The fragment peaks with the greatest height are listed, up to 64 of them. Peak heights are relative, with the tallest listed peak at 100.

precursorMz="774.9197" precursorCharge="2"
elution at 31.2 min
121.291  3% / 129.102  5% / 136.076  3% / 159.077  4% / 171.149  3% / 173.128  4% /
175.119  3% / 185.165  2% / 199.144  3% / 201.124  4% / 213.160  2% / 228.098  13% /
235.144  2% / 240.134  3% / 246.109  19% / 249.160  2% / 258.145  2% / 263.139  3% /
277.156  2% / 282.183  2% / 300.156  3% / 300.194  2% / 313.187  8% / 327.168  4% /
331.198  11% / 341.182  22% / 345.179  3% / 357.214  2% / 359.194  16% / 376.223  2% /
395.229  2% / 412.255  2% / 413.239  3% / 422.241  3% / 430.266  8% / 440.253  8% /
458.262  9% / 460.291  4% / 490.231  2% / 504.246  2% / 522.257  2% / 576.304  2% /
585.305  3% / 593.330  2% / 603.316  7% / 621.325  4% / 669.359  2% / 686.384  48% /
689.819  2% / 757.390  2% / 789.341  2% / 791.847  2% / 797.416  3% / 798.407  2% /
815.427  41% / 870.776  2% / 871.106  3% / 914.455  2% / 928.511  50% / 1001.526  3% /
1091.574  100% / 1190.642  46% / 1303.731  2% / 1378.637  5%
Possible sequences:
1. TGSIVYIEPEATLR 0.99
Modifications: none
Molecular formula: C69H113N17O23
Bond coverage: 9 of 13
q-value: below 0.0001
Measured neutral mass: 1547.825 Da
Marked peaks:
* 136.076 = immonium Y
* 159.077 = b2
* 173.128 = internal SI-CO
* 175.119 = y1
* 185.165 = internal IV-CO
* 201.124 = internal SI
* 213.160 = internal IV
* 228.098 = b3-H2O
* 235.144 = internal VY-CO
* 240.134 = internal GSI-H2O
* 246.109 = b3
* 249.160 = internal YI-CO
* 258.145 = internal GSI
* 263.139 = internal VY
* 277.156 = internal YI
* 282.183 = internal SIV-H2O
* 300.194 = internal SIV
* 331.198 = a4
* 341.182 = b4-H2O
* 357.214 = internal GSIV
* 359.194 = b4
* 376.223 = internal IVY
* 430.266 = a5
* 440.253 = b5-H2O
* 458.262 = b5
* 460.291 = y4
* 593.330 = a6
* 603.316 = b6-H2O
* 621.325 = b6
* 669.359 = y6-NH3
* 686.384 = y6
* 797.416 = y7-H2O
* 798.407 = y7-NH3
* 815.427 = y7
* 928.511 = y8
* 1091.574 = y9
* 1190.642 = y10
* 1303.731 = y11

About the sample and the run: Species in the dataset: Cellulophaga lytica and Pseudosulfitobacter pseudonitzschiae. The sample: material: cells from agar colonies; medium: RMAR agar (1.2% agar). The digestion used trypsin. How were the spectra acquired? On Orbitrap Exploris 480, using HCD.